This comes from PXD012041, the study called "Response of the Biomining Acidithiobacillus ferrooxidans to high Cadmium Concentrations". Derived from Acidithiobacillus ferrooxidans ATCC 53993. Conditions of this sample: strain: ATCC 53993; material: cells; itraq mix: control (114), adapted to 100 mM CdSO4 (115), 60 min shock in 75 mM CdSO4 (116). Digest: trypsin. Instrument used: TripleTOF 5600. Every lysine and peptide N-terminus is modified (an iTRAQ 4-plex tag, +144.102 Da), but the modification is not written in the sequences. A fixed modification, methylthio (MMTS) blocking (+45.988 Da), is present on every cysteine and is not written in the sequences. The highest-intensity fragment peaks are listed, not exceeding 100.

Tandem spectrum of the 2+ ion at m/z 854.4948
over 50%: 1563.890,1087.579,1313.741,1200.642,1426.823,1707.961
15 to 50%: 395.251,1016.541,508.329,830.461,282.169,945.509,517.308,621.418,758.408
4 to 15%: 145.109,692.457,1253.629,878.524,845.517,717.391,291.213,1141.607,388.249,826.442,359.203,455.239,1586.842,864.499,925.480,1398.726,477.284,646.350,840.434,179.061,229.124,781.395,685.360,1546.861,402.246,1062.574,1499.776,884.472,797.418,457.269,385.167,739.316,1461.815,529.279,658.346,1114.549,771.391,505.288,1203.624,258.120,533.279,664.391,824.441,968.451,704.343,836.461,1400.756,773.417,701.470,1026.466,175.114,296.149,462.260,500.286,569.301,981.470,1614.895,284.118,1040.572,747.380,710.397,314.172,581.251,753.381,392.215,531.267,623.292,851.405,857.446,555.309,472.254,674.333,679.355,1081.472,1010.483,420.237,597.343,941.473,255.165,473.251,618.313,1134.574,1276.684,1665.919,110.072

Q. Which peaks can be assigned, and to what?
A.
  517.308 y5
  646.350 y6 +E
  717.391 y7 +A
  359.203 y7²⁺
  830.461 y8 +L
  945.509 y9 +D
  473.251 y9²⁺
  1016.541 y10 +A
  1087.579 y11 +A
  1200.642 y12 +L
  1313.741 y13 +I
  1426.823 y14 +L
  282.169 b1 +H
  395.251 b2 +L
  508.329 b3 +I
  621.418 b4 +L
  692.457 b5 +A
  878.524 b7 +AD
  500.286 y5-NH3
  314.172 LAE internal
  110.072 immonium H
  145.109 intact tag

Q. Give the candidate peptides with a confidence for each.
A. HLILAADLAESALAR (0.99)